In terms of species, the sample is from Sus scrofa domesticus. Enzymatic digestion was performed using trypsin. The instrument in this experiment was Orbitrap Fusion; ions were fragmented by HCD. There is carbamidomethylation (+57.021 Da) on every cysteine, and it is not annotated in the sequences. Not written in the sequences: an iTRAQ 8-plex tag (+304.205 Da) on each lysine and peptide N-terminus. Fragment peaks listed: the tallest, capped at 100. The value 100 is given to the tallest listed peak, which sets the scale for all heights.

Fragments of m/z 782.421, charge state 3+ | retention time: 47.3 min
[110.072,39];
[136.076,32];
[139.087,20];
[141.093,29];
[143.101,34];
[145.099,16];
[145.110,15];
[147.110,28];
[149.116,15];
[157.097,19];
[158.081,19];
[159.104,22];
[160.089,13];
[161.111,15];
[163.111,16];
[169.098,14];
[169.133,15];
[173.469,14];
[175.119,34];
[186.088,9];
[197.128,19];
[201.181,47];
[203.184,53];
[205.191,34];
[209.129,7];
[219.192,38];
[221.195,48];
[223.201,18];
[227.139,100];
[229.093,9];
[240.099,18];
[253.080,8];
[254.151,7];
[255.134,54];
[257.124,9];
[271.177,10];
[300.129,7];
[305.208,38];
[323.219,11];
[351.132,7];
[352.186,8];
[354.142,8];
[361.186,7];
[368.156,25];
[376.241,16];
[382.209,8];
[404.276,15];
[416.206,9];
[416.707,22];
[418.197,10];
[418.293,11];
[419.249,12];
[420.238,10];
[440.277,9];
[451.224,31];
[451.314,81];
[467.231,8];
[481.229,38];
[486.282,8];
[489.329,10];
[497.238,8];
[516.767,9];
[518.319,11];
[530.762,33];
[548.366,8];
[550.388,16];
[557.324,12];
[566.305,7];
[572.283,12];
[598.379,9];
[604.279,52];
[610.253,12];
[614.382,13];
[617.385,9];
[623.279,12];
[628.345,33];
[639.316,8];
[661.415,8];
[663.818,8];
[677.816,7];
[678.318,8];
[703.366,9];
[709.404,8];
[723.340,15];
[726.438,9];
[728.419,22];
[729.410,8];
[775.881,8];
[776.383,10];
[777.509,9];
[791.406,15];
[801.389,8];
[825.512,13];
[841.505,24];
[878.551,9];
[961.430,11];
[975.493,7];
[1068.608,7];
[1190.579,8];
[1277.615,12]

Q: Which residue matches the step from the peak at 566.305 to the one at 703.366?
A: Difference 137.061, in line with histidine (H) (residue mass 137.059).

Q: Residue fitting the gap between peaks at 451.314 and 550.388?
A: The spacing comes out at 99.074. That corresponds to valine (V), residue mass 99.068.

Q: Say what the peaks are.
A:
- y1, 451.314
- b8^2, 604.279
- imm H, 110.072
- b6^2, 481.229
- b7^2, 530.762
- b5^2, 416.707
- y2, 550.388
- b11-18^2 iso1, 776.383
- b4, 703.366
- y4, 777.509
- y5, 878.551
- b11-18^2, 775.881
- y3-17, 661.415
- b9^2 iso1, 678.318
- b4^2, 352.186
- b3, 566.305
- b9^2, 677.816

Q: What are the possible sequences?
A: SSSHEEVM[Oxidation]FLTVQVK
Probability correct: 99%

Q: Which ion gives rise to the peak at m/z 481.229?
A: Ion b6^2 is the peak at m/z 481.229: the first 6 residues (SSSHEE), charge 2+.

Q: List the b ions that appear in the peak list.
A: b3, b4, b5, b6, b7, b8 and b9.

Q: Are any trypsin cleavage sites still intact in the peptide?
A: Zero missed sites.